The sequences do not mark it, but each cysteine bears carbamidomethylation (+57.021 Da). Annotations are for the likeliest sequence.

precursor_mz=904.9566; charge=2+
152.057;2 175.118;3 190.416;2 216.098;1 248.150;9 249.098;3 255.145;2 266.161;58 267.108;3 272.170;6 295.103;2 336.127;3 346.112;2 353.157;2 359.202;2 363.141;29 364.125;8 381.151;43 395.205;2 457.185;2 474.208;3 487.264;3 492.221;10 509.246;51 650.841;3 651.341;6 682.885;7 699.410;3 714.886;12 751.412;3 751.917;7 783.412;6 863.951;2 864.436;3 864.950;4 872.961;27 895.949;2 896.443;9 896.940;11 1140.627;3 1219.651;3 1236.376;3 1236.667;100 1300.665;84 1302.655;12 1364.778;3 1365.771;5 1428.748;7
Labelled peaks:
mz,ion
1236.667,y12-CH4SO
1300.665,y12
266.161,internal-HK
509.246,b4
381.151,b3
363.141,b3-H2O
872.961,parent-CH4SO++
714.886,y13++
896.940,parent-NH3++ isotope
492.221,b4-NH3
896.443,parent-NH3++
364.125,b3-NH3
1428.748,y13
682.885,y13-CH4SO++
783.412,y14++
272.170,y2
699.410,y6
650.841,y12++
249.098,internal-EH-H2O
487.264,y4
751.412,y14-CH4SO++
175.118,y1
267.108,internal-EH
359.202,y3
895.949,parent-H2O++
353.157,a3
395.205,internal-EHK
255.145,y2-NH3
216.098,a2
Candidate: NEHKPGNM[+15.9949]SVLVQSPR
Certainty: 99%
Other candidates: none in contention
Molecular formula: C75H125N25O25S; Monoisotopic mass: 1807.8999 Da; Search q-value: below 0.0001; Protein: Crotonyl-CoA reductase (ccrA, Q5LXF6); Residues: 399-414; Taxon: Ruegeria pomeroyi

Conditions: Organisms in this study: Alteromonas macleodii and Ruegeria pomeroyi DSS-3. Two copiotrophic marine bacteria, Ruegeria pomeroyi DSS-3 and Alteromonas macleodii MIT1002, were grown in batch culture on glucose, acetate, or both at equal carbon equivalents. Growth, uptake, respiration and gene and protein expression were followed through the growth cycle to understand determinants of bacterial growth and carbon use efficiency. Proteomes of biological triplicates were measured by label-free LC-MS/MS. Sample details: strain: DSS-3; material: cells; medium: acetate. Digestion: trypsin. Instrument = Orbitrap Fusion.